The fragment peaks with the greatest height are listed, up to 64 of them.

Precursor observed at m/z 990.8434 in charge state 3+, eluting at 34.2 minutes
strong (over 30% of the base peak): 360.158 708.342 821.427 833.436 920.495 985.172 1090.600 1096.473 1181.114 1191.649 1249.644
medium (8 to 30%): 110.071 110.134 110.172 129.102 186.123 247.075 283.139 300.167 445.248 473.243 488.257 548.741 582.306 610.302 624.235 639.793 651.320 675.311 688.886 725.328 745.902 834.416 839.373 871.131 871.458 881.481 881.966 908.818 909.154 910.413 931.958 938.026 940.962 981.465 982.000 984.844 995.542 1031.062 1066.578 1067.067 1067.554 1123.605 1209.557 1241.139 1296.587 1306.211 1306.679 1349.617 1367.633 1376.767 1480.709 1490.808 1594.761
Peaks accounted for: 488.26 [y5], 651.32 [y6], 708.34 [y7], 821.43 [y8], 920.50 [y9], 1090.60 [y11], 1191.65 [y12], 1376.77 [y14], 688.89 [y14²⁺], 1490.81 [y15], 745.90 [y15²⁺], 881.48 [y18²⁺], 938.03 [y19²⁺], 995.54 [y20²⁺], 1031.06 [y21²⁺], 1066.58 [y22²⁺], 1123.61 [y23²⁺], 1181.11 [y24²⁺], 1249.64 [y25²⁺], 871.13 [y26³⁺], 908.82 [y27³⁺], 247.08 [b2], 360.16 [b3], 473.24 [b4], 610.30 [b5], 725.33 [b6], 839.37 [b7], 910.41 [b8], 1096.47 [b10], 548.74 [b10²⁺], 1209.56 [b11], 1296.59 [b12], 1367.63 [b13], 1480.71 [b14], 1594.76 [b15], 940.96 [b18²⁺], 639.79 [b12-H2O²⁺], 1349.62 [b13-H2O], 675.31 [b13-H2O²⁺], 931.96 [b18-H2O²⁺], 445.25 [a4], 582.31 [a5], 984.84 [prec-H2O³⁺], 985.17 [prec-NH3³⁺], 186.12 [int. GK], 300.17 [int. NGK], 110.07 [H immonium], 871.46 [y26³⁺+i], 909.15 [y27³⁺+i]
Best match: MDIIHDNAADLSALNGKTVAVIGYGAQGR, probability 99%
Mods: none
Calculated monoisotopic mass: 2969.5029 Da
Precursor error: +1.8 ppm
Intensity explained: 85%
Backbone bonds with an ion: 21 of 28
From protein: Ketol-acid reductoisomerase (NADP(+)) (ilvC, B2URB8)
Species: Akkermansia muciniphila
Measured neutral mass: 2969.508 Da

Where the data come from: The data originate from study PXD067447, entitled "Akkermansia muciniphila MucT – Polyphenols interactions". The material is from Akkermansia muciniphila ATCC BAA-835. Protease used: trypsin. The spectra come from Orbitrap Exploris 480, and fragmentation was by HCD.